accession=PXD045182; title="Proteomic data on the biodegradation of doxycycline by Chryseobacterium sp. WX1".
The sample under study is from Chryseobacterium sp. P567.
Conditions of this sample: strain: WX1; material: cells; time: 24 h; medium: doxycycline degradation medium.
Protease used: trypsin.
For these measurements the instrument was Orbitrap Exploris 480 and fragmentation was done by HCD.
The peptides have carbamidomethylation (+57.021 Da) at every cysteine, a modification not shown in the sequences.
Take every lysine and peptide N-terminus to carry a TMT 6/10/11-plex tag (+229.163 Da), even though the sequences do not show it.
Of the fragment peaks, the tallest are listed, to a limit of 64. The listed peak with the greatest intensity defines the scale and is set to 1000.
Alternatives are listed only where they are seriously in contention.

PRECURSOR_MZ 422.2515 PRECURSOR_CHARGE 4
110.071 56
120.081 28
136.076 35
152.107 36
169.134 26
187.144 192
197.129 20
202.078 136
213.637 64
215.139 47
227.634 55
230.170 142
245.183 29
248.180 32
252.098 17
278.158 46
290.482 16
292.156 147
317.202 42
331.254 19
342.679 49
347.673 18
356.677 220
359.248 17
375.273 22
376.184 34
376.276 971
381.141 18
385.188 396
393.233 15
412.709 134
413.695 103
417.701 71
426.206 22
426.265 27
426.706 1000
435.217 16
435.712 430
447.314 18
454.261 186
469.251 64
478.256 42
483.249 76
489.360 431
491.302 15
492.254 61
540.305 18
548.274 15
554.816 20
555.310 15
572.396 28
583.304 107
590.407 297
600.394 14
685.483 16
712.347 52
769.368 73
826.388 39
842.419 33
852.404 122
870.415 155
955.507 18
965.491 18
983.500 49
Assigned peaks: 376.276 is y1 +K, 489.360 is y2 +L, 245.183 is y2++, 590.407 is y3 +T, 317.202 is b1 +S, 454.261 is b2 +H, 227.634 is b2++, 583.304 is b3 +E, 292.156 is b3++, 712.347 is b4 +E, 356.677 is b4++, 769.368 is b5 +G, 385.188 is b5++, 870.415 is b6 +T, 435.712 is b6++, 983.500 is b7 +L, 492.254 is b7++, 359.248 is y1-NH3, 572.396 is y3-H2O, 685.483 is y4-H2O, 347.673 is b4-H2O++, 376.184 is b5-H2O++, 852.404 is b6-H2O, 426.706 is b6-H2O++, 965.491 is b7-H2O, 483.249 is b7-H2O++, 426.265 is a2, 555.310 is a3, 842.419 is a6, 955.507 is a7, 187.144 is int(TL-CO), 197.129 is int(TL-H2O), 215.139 is int(TL), 110.071 is imm H, 230.170 is cleaved tag
Peptide: SHEEGTLITLK
Assignment confidence: confident, 99%
Next best: none found
Molecular formula: C69[13C]8H130N16[15N]2O23; Bonds covered: 10 of 10; Order taken from the database: none